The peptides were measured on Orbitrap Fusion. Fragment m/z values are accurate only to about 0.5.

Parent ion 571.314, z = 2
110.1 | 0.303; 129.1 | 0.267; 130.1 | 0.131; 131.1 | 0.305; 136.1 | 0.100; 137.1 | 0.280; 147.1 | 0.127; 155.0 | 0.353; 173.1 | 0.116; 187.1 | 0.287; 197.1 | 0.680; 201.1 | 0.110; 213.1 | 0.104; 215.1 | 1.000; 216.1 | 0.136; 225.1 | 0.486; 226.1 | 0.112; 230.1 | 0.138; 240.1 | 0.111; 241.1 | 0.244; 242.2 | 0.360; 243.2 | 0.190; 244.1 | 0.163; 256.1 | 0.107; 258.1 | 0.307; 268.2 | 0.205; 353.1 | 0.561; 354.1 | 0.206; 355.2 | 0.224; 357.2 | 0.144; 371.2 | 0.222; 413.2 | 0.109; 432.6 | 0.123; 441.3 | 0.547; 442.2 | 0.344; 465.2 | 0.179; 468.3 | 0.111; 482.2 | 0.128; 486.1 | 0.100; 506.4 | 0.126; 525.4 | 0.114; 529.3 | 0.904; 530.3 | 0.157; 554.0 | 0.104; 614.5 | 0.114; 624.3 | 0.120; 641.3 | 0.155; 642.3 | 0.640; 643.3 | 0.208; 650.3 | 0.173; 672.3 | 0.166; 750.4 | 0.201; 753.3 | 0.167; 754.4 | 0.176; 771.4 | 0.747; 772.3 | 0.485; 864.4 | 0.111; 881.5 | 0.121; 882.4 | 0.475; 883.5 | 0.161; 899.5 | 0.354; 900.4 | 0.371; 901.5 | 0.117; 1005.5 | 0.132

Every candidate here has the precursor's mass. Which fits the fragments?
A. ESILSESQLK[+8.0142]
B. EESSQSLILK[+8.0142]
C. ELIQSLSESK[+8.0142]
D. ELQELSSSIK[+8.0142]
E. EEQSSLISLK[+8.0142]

D
The b and y ion matches total 4 for A, 6 for B, 8 for C, 11 for D and 7 for E.

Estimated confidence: confident, 99%
Annotated peaks:
155.0,y1
268.2,y2
355.2,y3
529.3,y5
642.3,y6
771.4,y7
899.5,y8
371.2,b3
137.1,y1-H2O
624.3,y6-H2O
753.3,y7-H2O
754.4,y7-NH3
881.5,y8-H2O
225.1,b2-H2O
353.1,b3-H2O
482.2,b4-H2O
215.1,a2
672.3,a6
530.3,y5 M+1
643.3,y6 M+1
772.3,y7 M+1